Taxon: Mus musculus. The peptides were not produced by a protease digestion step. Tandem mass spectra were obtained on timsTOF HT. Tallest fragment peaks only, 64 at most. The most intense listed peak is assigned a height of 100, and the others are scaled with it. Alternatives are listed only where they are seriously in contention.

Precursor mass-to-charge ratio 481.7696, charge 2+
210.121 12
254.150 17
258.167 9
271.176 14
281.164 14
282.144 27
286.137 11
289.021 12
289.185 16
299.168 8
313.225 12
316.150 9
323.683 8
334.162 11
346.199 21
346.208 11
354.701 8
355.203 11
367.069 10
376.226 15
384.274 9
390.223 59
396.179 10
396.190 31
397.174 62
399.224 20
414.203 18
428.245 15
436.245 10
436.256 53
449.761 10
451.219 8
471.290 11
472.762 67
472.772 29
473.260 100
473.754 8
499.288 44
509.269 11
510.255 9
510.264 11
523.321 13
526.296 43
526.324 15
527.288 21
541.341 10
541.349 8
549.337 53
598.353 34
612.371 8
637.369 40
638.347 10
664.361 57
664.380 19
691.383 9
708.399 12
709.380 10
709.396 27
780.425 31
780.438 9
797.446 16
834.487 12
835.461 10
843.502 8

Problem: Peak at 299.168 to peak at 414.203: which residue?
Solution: Here the gap is 115.035, a match for aspartate (D) with its residue mass of 115.027.

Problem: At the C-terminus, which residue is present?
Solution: The residue is phenylalanine (F).

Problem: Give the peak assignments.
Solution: 210.12 y4-17^2, 271.18 a3, 281.16 b3-18, 282.14 b3-17, 286.14 internal GLD, 299.17 b3, 323.68 y6-18^2, 354.70 b7-18^2, 355.20 b7-17^2, 390.22 b8-18^2, 396.19 b4-18, 397.17 b4-17, 399.22 b8^2, 414.20 b4, 428.25 internal DIKA, 436.26 y4, 472.76 precursor-18^2, 473.26 precursor-17^2, 499.29 a5, 509.27 b5-18, 510.26 b5-17, 527.29 b5, 549.34 y5, 637.37 b6-18, 638.35 b6-17, 664.36 y6, 708.40 b7-18, 709.38 b7-17, 780.43 b8-17, 797.45 b8, 834.49 y8

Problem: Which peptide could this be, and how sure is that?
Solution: QGLDIKAAF (99%)

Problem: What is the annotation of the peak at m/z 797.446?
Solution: That peak, m/z 797.446, is b8: the first 8 residues (QGLDIKAA), charge 1+.